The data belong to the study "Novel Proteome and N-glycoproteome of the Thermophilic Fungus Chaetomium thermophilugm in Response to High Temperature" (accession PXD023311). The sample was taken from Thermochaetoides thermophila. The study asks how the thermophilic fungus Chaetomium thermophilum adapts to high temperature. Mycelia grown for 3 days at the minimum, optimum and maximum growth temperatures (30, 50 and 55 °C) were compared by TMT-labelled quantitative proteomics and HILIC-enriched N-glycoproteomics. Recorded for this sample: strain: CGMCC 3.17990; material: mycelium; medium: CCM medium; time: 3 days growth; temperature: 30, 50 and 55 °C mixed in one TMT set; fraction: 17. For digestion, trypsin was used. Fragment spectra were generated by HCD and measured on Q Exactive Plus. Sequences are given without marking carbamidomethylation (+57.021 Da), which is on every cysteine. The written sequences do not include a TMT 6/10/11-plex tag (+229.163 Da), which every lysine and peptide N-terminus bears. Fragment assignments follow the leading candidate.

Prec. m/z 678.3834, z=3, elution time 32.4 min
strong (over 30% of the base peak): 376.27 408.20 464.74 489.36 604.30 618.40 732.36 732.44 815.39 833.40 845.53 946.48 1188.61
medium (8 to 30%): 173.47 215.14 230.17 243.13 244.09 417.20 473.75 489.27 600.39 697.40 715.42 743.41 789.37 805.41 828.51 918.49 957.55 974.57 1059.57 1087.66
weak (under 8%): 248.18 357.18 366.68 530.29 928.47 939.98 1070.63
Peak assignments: 215.14 int TL, 230.17 intact tag, 243.13 int LE, 244.09 int DQ, 357.18 int ELN, 376.27 y1, 489.27 b3, 489.36 y2, 600.39 y3-H2O, 604.30 b4, 618.40 y3, 715.42 y10 2+, 732.36 b5, 732.44 y4, 805.41 a6, 815.39 b6-H2O, 828.51 y5-NH3, 833.40 b6, 845.53 y5, 918.49 a7, 928.47 b7-H2O, 946.48 b7, 957.55 y6-NH3, 974.57 y6, 1059.57 b8, 1070.63 y7-NH3, 1087.66 y7, 1188.61 b9
Best match: AGMDQTLLELNELK
Conf.: very high
Mods: only the fixed ones
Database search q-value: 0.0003
Protein: Uncharacterized protein (CTHT_0011900, G0S106)
Organism: Chaetomium thermophilum
Residues whose order the peaks leave open: A1-M3